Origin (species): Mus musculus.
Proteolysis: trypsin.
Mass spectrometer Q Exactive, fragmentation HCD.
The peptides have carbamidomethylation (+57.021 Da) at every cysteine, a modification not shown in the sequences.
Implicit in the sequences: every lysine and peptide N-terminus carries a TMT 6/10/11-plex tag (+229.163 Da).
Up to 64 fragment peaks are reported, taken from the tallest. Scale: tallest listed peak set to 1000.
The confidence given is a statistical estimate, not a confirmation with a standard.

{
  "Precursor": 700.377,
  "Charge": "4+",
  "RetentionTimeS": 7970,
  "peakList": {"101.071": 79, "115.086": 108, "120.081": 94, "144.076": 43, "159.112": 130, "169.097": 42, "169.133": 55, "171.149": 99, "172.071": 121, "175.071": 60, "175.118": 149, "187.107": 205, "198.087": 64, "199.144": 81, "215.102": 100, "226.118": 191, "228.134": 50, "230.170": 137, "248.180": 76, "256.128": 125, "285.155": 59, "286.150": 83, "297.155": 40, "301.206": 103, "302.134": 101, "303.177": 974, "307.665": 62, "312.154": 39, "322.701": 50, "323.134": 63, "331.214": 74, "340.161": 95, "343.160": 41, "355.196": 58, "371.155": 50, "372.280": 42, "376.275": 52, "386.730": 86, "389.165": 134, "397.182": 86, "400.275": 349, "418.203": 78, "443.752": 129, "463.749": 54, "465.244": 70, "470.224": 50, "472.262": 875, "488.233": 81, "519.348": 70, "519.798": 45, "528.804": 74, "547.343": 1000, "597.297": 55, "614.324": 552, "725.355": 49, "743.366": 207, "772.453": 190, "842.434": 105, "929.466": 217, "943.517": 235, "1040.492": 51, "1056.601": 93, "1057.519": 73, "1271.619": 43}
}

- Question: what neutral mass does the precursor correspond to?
  First m/z − 1.00728, then × 4: 2797.479 Da.

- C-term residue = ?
  R, that is, arginine.

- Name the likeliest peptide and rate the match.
  AVFPQNGLVVSSVDVQSVEPVDQR (confidence 0.99)

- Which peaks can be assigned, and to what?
  101.071 imm. Q | 120.081 imm. F | 144.076 int. NG-CO | 159.112 int. VS-CO | 169.097 int. VS-H2O | 171.149 int. VV-CO | 172.071 int. NG | 175.071 int. SS | 175.118 y1 | 187.107 int. VS | 199.144 int. VV | 215.102 int. VD | 226.118 int. PQ | 228.134 int. VQ | 230.170 cleaved tag | 285.155 int. NGL | 286.150 y2-NH3 | 301.206 b1 | 302.134 int. SVD | 303.177 y2 | 307.665 y5++ | 312.154 int. PVD | 340.161 int. PQN | 343.160 int. DVQ | 372.280 a2 | 389.165 int. SSVD | 397.182 int. PQNG | 400.275 b2 | 418.203 y3 | 519.348 a3 | 547.343 b3 | 597.297 y5-NH3 | 614.324 y5 | 725.355 y6-H2O | 743.366 y6 | 772.453 b5 | 842.434 y7 | 929.466 y8 | 943.517 b7 | 1040.492 y9-NH3 | 1056.601 b8 | 1057.519 y9 | 1271.619 y11